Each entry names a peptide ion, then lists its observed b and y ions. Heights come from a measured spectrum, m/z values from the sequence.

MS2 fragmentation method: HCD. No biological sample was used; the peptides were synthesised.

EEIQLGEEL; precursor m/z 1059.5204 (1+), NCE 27
132.102 15 y1
259.092 420 b2
261.145 73 y2
372.177 409 b3
390.187 29 y3
447.209 82 y4
500.235 999 b4
560.293 739 y5
613.319 981 b5
670.341 708 b6
688.351 534 y6
799.383 613 b7
801.435 174 y7
928.426 503 b8

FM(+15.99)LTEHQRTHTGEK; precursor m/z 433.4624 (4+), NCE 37
147.113 999 y1
276.155 166 y2
286.145 32 y5++
295.111 210 b2
333.177 571 y3
365.188 159 y9+++
408.195 71 b3
408.202 71 y10+++
433.208 49 b10+++
434.225 699 y4
441.885 77 y11+++
478.749 211 y8++
479.580 53 y12+++
530.256 122 b8++
547.279 589 y9++
571.283 195 y5
580.779 81 b9++
611.800 276 y10++
662.324 572 y11++
672.331 101 y6
718.866 90 y12++
956.491 141 y8
1093.550 90 y9

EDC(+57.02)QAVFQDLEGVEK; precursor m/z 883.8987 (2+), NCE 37
147.113 182 y1
245.077 159 b2
375.224 143 y3
405.107 223 b3
432.245 999 y4
533.166 100 b4
561.288 488 y5
604.203 264 b5
674.372 458 y6
703.272 36 b6
789.399 453 y7
917.457 188 y8
1064.526 705 y9
1163.594 257 y10
1234.631 210 y11
1362.690 31 y12

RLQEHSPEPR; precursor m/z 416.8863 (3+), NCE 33
175.119 149 y1
249.637 214 y4++
272.172 999 y2
332.680 577 b5++
376.196 314 b6++
398.251 173 b3
498.267 748 y4
527.294 489 b4
585.299 332 y5
664.353 177 b5